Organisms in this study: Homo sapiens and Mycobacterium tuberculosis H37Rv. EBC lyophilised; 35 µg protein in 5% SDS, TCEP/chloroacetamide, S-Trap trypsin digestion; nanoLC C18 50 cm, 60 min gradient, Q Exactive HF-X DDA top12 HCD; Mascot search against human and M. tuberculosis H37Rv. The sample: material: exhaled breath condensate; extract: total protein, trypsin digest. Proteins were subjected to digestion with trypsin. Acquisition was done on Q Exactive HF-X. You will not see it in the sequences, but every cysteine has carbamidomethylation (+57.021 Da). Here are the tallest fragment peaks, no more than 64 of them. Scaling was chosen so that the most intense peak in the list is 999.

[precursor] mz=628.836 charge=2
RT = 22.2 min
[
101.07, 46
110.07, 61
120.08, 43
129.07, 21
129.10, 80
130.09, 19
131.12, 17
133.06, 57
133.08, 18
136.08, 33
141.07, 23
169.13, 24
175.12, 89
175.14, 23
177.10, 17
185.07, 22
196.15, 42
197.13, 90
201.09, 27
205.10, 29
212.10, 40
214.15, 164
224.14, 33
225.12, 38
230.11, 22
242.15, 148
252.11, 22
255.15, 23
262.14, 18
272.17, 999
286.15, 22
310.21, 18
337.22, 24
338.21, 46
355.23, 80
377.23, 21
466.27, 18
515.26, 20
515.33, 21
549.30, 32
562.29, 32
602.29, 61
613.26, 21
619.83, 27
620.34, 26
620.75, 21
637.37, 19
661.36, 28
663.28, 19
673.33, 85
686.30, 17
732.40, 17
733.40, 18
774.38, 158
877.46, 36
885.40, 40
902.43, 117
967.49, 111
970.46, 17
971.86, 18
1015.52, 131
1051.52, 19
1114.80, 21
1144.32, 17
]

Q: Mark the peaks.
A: {"a1": 101.07, "y1": 175.12, "QT-H2O internal": 212.10, "a2": 214.15, "b2-H2O": 224.14, "b2-NH3": 225.12, "QT internal": 230.11, "b2": 242.15, "y2-NH3": 255.15, "y2": 272.17, "b3-H2O": 337.22, "b3-NH3": 338.21, "b3": 355.23, "b4-NH3": 466.27, "y4": 515.26, "y5": 602.29, "p-H2O++": 619.83, "b6-H2O": 637.37, "y6": 673.33, "y7": 774.38, "y8-NH3": 885.40, "y8": 902.43, "b9-H2O": 967.49, "y9": 1015.52}

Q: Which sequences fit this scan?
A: QLLQTASQDPR
ID confidence: firm, 99%

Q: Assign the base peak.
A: The peak at m/z 272.17 belongs to y2, i.e. the last 2 residues (PR), charge 1+.

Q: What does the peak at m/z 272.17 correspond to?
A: It is y2 at m/z 272.17: the last 2 residues (PR), charge 1+.